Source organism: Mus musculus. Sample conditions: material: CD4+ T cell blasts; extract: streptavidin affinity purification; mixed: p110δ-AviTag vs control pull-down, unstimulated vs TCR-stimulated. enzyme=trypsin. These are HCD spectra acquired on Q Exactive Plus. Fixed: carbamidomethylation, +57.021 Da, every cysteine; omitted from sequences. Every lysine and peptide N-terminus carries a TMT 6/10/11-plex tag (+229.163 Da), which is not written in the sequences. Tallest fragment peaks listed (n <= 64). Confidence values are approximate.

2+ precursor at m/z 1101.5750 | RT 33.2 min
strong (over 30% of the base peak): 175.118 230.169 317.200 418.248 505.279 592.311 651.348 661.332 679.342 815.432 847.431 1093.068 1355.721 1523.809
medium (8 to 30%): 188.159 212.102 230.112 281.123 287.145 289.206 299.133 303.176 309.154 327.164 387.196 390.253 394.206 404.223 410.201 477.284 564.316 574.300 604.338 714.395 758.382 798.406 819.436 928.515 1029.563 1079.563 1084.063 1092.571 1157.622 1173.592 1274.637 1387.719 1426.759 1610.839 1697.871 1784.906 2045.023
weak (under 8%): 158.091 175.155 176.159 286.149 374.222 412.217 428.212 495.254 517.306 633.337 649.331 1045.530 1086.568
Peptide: STSSSPAPTQTLPNSITQR (99%)
Calculated mass: 2201.1491 Da
Explained intensity: 89%
Backbone bonds with an ion: 16 of 18
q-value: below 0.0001
Protein: Treacle protein (Tcof1, O08784)
Organism: Mus musculus
Neutral mass: 2201.135 Da
Annotation: y1 175.12; y2 303.18; y3 404.22; y4 517.31; y5 604.34; y7 815.43; y8 928.52; y9 1029.56; y10 1157.62; y12 1355.72; y13 1426.76; y14 1523.81; y15 1610.84; y16 1697.87; y17 1784.91; b1 317.20; b2 418.25; b3 505.28; b4 592.31; b5 679.34; b7 847.43; b9 1045.53; b10 1173.59; b11 1274.64; b12 1387.72; y1-NH3 158.09; y2-NH3 286.15; y3-NH3 387.20; y7-NH3 798.41; b4-H2O 574.30; b5-H2O 661.33; b6-H2O 758.38; a1 289.21; a2 390.25; a3 477.28; a4 564.32; a5 651.35; a7 819.44; precursor-H2O(2+) 1092.57; precursor-NH3(2+) 1093.07; internal PN 212.10; internal TQ 230.11; internal PNS-H2O 281.12; internal PNS 299.13; internal PTQ-H2O 309.15; internal PTQ 327.16; internal LPNS 412.22; internal PTQT 428.21; internal PAPTQ 495.25; tag ion 230.17